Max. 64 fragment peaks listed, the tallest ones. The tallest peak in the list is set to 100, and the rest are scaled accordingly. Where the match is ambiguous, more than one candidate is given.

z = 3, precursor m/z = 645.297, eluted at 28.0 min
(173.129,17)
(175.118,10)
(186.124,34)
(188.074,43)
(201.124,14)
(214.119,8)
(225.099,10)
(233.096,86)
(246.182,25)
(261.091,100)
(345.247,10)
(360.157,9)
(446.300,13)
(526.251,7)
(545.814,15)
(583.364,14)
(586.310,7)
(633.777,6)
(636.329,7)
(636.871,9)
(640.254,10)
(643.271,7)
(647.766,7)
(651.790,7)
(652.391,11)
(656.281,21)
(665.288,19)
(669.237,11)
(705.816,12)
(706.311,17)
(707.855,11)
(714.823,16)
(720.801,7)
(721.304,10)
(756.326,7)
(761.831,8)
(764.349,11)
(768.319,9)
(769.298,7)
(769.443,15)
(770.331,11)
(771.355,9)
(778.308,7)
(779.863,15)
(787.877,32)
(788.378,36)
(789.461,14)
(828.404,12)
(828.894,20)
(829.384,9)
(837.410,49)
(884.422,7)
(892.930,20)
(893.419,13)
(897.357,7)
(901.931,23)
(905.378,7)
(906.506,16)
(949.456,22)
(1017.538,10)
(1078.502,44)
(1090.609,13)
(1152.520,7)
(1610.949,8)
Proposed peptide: MEVC(cam)ENHQHWHTVVK (99%)
Formula: C83H124N26O24S2; Matched intensity: 51%; Bonds covered: 11 of 14; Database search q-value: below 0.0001
Peak annotations:
b2+	261.091
a2+	233.096
y13++	837.410
y12++ 13C	788.378
y12++	787.877
y2+	246.182
y14++	901.931
y14-H2O++	892.930
y13-NH3++	828.894
y3++	173.129
y7+	906.506
y6+	769.443
y5+	583.364
internal TV	201.124
y4+	446.300
y14-NH3++	893.419
y13-H2O++	828.404
y11++	707.855
y8-NH3+	1017.538
y3+	345.247
b3+	360.157
y9++	586.310

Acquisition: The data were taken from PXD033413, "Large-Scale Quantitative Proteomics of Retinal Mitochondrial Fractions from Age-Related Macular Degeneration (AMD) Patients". Sample organism: Homo sapiens. Label-free quantitative proteomics of organelle (mitochondria)-enriched fractions of retinal pigment epithelium from human donor eyes, comparing donors without AMD (Minnesota Grading System stage 1) with donors with early AMD (stage 2). The aim is to find dysregulation of the RPE mitochondrial proteome during the transition from healthy aging to early AMD. Conditions of this sample: material: retinal pigment epithelium, organelle-enriched fraction; clinical group: early AMD (Minnesota Grading System stage 2). Proteolysis was carried out with trypsin. The mass spectrometer was Orbitrap Fusion Lumos.